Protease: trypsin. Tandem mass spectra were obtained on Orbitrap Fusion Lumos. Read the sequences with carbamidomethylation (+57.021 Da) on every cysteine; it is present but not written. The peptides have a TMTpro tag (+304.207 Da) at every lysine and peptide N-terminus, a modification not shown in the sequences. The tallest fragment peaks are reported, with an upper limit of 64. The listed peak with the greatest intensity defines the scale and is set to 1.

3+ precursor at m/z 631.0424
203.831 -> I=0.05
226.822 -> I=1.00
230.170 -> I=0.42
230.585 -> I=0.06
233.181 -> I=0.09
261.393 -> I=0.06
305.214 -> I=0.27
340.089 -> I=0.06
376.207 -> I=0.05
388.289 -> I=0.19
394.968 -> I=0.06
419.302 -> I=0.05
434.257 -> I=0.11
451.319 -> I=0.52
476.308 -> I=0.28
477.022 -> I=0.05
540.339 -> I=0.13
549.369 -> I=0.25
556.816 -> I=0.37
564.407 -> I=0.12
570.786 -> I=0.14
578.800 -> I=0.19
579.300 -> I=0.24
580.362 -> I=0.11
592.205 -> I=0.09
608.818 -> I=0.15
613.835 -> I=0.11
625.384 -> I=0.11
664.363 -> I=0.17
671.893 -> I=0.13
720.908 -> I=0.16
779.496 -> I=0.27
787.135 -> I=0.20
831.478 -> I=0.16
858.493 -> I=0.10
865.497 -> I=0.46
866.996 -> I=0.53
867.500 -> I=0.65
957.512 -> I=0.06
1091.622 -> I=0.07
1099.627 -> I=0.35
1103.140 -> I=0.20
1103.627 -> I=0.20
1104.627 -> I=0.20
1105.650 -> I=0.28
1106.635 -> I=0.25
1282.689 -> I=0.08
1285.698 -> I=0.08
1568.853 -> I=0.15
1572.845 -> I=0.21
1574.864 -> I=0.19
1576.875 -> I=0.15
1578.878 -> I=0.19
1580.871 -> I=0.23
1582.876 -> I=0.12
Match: EKMN[Deamidated]NTLK
Confidence: 98%
Calculated monoisotopic mass: 1890.1066 Da
Matched intensity: 19%
Residues the ladder does not order: K2-N4
Fragment annotation:
451.319  y1
556.816  b4++
305.214  intact tag
779.496  y4
664.363  b6++
720.908  b7++
564.407  y2
434.257  b1
613.835  b5++